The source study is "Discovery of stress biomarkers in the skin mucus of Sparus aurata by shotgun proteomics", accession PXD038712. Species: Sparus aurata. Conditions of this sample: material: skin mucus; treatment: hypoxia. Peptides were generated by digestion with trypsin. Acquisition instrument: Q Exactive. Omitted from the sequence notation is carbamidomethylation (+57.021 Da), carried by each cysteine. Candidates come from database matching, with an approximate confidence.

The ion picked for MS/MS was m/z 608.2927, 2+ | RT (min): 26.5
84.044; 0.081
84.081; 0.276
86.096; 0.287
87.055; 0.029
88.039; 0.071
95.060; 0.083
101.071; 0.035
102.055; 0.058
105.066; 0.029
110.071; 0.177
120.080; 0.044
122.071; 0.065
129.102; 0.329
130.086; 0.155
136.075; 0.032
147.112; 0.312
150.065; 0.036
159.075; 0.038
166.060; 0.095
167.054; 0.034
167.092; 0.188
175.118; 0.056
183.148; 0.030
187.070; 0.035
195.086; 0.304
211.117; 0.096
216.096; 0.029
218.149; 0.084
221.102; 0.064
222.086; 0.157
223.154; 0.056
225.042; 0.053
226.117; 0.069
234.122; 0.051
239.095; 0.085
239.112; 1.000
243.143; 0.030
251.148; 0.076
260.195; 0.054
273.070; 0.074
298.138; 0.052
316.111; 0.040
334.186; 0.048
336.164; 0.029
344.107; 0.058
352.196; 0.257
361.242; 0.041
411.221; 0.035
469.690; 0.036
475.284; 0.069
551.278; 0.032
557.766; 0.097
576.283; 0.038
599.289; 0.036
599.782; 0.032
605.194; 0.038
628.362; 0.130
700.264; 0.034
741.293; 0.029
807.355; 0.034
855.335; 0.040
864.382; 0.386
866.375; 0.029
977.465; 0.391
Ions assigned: 147.11: y1 | 260.20: y2 | 361.24: y3 | 475.28: y4 | 807.36: y7 | 864.38: y8 | 977.47: y9 | 557.77: y10^2 | 239.11: b2 | 352.20: b3 | 741.29: b7 | 855.34: b8 | 129.10: y1-H2O | 130.09: y1-NH3 | 221.10: b2-H2O | 334.19: b3-H2O | 469.69: b9-H2O^2 | 211.12: a2 | 599.29: precursor-H2O^2 | 216.10: NT internal | 223.15: HL-CO internal | 251.15: HL internal | 84.08: Imm-K-NH3 | 86.10: Imm-L/I | 87.06: Imm-N | 88.04: Imm-D | 110.07: Imm-H
Plausible peptides:
- THLGGCDNTLK, probability 99%
Modifications: only the fixed ones; Elemental formula: C49H82N16O18S; Theoretical neutral mass: 1214.5714 Da; Matched intensity: 65%; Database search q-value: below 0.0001; Taxon: Sparus aurata; Residues the ladder does not order: G5-D7